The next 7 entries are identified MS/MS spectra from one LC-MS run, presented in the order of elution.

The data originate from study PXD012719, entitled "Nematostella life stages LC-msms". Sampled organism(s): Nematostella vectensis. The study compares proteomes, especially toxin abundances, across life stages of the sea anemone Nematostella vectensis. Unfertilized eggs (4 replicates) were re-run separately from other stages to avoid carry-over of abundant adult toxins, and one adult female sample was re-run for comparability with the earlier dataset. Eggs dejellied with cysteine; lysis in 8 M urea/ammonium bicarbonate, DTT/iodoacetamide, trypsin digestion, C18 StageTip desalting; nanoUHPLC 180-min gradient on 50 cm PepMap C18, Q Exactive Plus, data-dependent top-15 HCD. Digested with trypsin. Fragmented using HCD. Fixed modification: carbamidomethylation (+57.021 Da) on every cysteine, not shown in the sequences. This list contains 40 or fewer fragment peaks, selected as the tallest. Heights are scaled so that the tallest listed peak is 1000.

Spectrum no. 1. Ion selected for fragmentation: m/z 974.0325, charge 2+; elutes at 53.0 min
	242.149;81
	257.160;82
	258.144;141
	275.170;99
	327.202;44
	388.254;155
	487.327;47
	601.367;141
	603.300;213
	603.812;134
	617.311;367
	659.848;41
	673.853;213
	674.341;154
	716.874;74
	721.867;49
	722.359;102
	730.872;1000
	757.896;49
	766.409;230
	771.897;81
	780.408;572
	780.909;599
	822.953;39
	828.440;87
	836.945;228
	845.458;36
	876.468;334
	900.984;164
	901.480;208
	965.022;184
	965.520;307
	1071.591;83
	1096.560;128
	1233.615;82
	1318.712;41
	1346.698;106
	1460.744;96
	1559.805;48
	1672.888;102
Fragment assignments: 275.17: y(2) | 388.25: y(3) | 487.33: y(4) | 601.37: y(5) | 1071.59: y(9) | 876.47: b(8) | 1096.56: b(10) | 1233.62: b(11) | 617.31: b(11) 2+ | 1346.70: b(12) | 673.85: b(12) 2+ | 1460.74: b(13) | 730.87: b(13) 2+ | 1559.81: b(14) | 780.41: b(14) 2+ | 1672.89: b(15) | 836.95: b(15) 2+ | 900.98: b(16) 2+ | 257.16: y(2)-H2O | 258.14: y(2)-NH3 | 721.87: b(13)-H2O 2+ | 722.36: b(13)-NH3 2+ | 771.90: b(14)-NH3 2+ | 828.44: b(15)-NH3 2+ | 965.02: prec-H2O 2+ | 965.52: prec-NH3 2+ | 242.15: int(IQ) | 327.20: int(LNV) | 780.91: b(14) 2+ 13C | 901.48: b(16) 2+ 13C
Proposed sequence: RPIHVASDYGHLNVIQK, 99%
Modified residues: none; Explained intensity: 85%

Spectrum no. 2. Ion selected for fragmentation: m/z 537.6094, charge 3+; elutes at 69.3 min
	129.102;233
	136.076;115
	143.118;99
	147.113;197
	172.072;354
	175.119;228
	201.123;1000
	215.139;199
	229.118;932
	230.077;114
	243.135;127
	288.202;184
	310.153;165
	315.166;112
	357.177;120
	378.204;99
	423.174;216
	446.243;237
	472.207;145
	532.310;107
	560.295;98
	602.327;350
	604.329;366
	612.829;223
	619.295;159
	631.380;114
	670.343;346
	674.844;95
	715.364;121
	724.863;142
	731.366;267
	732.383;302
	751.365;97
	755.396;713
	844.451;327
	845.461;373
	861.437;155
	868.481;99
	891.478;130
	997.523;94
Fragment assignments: 147.11: y(1) | 532.31: y(5) | 631.38: y(6) | 861.44: y(8) | 423.17: b(4) | 129.10: y(1)-H2O | 201.12: y(2)-NH3 | 619.30: b(6)-H2O | 310.15: b(6)-H2O 2+ | 732.38: b(7)-H2O | 315.17: int(VTN)
Proposed sequence: HNGNITLDDVTNVAK, 90%
Modified residues: none; Explained intensity: 29%

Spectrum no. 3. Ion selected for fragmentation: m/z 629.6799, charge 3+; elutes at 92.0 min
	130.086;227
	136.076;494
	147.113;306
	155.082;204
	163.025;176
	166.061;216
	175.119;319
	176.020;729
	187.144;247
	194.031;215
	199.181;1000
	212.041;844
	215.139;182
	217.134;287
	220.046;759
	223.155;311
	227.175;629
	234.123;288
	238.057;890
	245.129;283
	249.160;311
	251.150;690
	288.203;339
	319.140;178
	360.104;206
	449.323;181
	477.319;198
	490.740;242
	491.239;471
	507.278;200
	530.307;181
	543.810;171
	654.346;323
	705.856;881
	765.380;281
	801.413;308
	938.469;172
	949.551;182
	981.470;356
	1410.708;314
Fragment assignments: 147.11: y(1) | 507.28: y(5) | 654.35: y(6) | 801.41: y(7) | 938.47: y(8) | 1410.71: y(12) | 705.86: y(12) 2+ | 227.18: b(2) | 477.32: b(4) | 949.55: b(8) | 543.81: b(9) 2+ | 130.09: y(1)-NH3 | 765.38: y(13)-H2O 2+ | 199.18: a(2) | 449.32: a(4)
Proposed sequence: IILHPFVEHFFSTTAK, 90%
Modified residues: none; Explained intensity: 36%

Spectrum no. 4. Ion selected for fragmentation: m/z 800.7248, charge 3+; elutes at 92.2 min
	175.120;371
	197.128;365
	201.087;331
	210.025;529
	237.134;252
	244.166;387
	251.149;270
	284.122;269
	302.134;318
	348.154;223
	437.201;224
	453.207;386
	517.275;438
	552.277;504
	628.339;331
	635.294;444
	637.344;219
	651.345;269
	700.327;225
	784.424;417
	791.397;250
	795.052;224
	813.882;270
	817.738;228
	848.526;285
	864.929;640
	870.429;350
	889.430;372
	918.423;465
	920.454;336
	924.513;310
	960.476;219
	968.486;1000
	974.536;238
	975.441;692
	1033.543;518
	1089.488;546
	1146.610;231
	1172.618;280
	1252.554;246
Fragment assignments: 175.12: y(1) | 813.88: y(13) 2+ | 870.43: y(14) 2+ | 968.49: y(16) 2+ | 302.13: b(3) | 974.54: b(9) | 284.12: b(3)-H2O | 795.05: prec-NH3 3+
Proposed sequence: VSDYPVILSLENHCNIENQR, 90%
Modified residues: only the fixed ones; Explained intensity: 21%

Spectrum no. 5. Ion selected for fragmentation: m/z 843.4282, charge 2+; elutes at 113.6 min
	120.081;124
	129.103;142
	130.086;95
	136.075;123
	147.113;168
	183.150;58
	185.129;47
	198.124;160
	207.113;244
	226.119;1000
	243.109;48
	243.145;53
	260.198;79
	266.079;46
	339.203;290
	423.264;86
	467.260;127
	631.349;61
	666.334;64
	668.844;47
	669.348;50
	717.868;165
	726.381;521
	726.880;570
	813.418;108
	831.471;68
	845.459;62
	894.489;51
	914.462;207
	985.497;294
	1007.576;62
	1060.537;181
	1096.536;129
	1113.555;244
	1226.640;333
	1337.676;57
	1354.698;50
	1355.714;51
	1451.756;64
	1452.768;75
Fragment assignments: 147.11: y(1) | 260.20: y(2) | 423.26: y(3) | 813.42: y(6) | 914.46: y(7) | 985.50: y(8) | 1113.56: y(9) | 1226.64: y(10) | 1354.70: y(11) | 1451.76: y(12) | 726.38: y(12) 2+ | 129.10: y(1)-H2O | 130.09: y(1)-NH3 | 1096.54: y(9)-NH3 | 1337.68: y(11)-NH3 | 668.84: y(11)-H2O 2+ | 669.35: y(11)-NH3 2+ | 717.87: y(12)-NH3 2+ | 207.11: a(2) | 198.12: int(PQ-CO) | 226.12: int(PQ) | 339.20: int(PQL) | 467.26: int(PQLQ) | 120.08: imm(F) | 136.08: imm(Y) | 726.88: y(12) 2+ 13C | 1452.77: y(12) 13C
Proposed sequence: SFPQLQATFNEYIK, 99%
Modified residues: none; Explained intensity: 87%

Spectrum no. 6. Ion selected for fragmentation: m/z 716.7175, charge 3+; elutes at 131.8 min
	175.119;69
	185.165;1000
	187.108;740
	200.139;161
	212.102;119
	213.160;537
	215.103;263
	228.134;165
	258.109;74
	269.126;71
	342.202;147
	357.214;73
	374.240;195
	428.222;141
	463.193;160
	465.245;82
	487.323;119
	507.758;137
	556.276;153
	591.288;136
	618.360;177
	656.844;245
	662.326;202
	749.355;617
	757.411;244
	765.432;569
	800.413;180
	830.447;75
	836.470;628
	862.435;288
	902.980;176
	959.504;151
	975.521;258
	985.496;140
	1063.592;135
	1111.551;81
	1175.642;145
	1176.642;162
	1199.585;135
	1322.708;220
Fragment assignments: 374.24: y(3) | 487.32: y(4) | 618.36: y(5) | 765.43: y(6) | 836.47: y(7) | 1063.59: y(9) | 215.10: b(2) | 757.41: b(7) | 507.76: b(9) 2+ | 1199.59: b(11) | 656.84: b(12) 2+ | 357.21: y(3)-NH3 | 591.29: b(11)-H2O 2+ | 187.11: a(2) | 185.17: int(LV-CO) | 200.14: int(VQ-CO) | 213.16: int(LV) | 228.13: int(VQ) | 258.11: int(QE)
Proposed sequence: DVSDKLVQEANLAFMLNIK, 99%
Modified residues: none; Explained intensity: 61%

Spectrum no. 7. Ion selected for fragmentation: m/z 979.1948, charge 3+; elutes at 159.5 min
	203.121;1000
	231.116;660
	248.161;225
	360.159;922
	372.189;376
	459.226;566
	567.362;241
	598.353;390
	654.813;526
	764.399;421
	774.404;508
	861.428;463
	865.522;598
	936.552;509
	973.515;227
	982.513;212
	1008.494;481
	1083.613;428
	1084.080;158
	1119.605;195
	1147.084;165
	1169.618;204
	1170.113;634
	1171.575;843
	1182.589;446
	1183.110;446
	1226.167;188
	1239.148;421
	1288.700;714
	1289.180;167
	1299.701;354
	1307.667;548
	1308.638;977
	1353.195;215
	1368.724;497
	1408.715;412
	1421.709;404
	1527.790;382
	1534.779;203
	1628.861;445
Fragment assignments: 248.16: y(2) | 774.40: y(7) | 861.43: y(8) | 1008.49: y(9) | 1171.58: y(10) | 1308.64: y(11) | 654.81: y(11) 2+ | 1421.71: y(12) | 1534.78: y(13) | 1169.62: y(20) 2+ | 1226.17: y(21) 2+ | 1368.72: y(24) 2+ | 372.19: b(4) | 598.35: b(6) | 1288.70: b(12) | 973.52: prec-NH3 3+
Proposed sequence: AKGDLLTAYLELLLLHYFSPSNDITK, 99%
Modified residues: none; Explained intensity: 41%